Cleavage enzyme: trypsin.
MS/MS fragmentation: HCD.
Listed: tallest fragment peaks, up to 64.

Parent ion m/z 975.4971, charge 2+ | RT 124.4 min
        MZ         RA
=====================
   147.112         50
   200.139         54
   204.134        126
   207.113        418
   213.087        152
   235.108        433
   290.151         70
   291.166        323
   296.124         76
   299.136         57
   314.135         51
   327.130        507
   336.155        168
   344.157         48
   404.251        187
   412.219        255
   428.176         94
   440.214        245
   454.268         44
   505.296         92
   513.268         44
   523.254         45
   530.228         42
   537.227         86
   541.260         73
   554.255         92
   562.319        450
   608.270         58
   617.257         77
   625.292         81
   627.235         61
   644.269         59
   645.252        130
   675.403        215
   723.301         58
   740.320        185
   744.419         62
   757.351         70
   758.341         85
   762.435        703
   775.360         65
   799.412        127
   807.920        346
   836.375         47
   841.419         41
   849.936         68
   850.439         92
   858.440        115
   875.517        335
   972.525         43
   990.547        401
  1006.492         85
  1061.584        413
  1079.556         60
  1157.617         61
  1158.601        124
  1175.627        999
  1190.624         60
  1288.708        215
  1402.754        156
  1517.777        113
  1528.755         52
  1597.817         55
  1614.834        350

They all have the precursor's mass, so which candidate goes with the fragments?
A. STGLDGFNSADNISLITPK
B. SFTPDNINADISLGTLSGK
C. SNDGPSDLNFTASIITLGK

Select B (SFTPDNINADISLGTLSGK).

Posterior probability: 0.99
Annotation:
147.11: y1+
204.13: y2+
291.17: y3+
404.25: y4+
505.30: y5+
562.32: y6+
675.40: y7+
762.44: y8+
875.52: y9+
990.55: y10+
1061.58: y11+
1175.63: y12+
1288.71: y13+
1402.75: y14+
1517.78: y15+
1614.83: y16+
807.92: y16++
858.44: y17++
235.11: b2+
336.16: b3+
775.36: b7+
744.42: y8-H2O+
1157.62: y12-H2O+
1158.60: y12-NH3+
1597.82: y16-NH3+
799.41: y16-NH3++
849.94: y17-NH3++
530.23: b5-H2O+
644.27: b6-H2O+
645.25: b6-NH3+
757.35: b7-H2O+
758.34: b7-NH3+
207.11: a2+
213.09: PD internal
296.12: TPD-H2O internal
314.14: TPD internal
327.13: PDN internal
428.18: TPDN internal
440.21: PDNI internal
554.26: PDNIN internal
625.29: PDNINA internal
850.44: y17-NH3++ iso1